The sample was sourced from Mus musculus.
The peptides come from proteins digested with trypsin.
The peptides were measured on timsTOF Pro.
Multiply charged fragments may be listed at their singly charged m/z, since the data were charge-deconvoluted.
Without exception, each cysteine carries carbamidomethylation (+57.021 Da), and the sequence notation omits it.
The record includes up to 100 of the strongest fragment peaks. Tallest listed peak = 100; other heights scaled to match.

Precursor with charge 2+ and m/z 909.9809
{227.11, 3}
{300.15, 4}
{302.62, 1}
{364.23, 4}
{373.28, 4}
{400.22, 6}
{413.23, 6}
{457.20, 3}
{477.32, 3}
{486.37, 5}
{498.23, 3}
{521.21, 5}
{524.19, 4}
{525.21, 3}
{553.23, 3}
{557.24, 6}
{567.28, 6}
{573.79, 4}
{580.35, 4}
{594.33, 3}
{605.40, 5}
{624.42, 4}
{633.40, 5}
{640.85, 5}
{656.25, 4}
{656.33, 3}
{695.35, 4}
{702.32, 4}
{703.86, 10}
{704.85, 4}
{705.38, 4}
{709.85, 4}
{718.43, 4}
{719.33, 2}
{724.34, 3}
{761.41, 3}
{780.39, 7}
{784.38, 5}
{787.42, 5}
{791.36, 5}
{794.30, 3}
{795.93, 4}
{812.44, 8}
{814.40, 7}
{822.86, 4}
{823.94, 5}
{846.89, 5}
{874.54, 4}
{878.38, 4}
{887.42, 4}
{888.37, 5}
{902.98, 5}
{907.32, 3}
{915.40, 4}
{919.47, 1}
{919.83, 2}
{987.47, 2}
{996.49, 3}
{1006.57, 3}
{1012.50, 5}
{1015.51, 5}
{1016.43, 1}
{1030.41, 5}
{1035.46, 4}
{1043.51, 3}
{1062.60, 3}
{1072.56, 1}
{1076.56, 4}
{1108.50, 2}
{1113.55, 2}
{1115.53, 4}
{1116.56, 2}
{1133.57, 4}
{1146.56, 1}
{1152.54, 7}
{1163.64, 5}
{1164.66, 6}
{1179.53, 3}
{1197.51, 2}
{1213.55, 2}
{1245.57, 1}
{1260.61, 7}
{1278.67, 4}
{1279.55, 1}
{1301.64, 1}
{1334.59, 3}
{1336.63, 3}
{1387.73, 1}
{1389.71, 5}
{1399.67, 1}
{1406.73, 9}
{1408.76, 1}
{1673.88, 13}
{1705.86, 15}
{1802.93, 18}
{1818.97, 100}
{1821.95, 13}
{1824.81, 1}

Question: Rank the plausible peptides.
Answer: LDALQDTGMNHHLLLK [99%]

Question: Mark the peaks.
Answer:
373.28,y3
486.37,y4
656.33,b6
695.35,y12-NH3²⁺
703.86,y12²⁺
780.39,b14²⁺
787.42,y14-NH3²⁺
795.93,y14²⁺
814.40,b8
874.54,y7
1062.60,y9
1163.64,y10
1179.53,b11-NH3
1278.67,y11
1389.71,y12-NH3
1406.73,y12
1705.86,y15
1818.97,precursor

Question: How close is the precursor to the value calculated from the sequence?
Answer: theoretical_mz=909.9802; error=+0.8 ppm.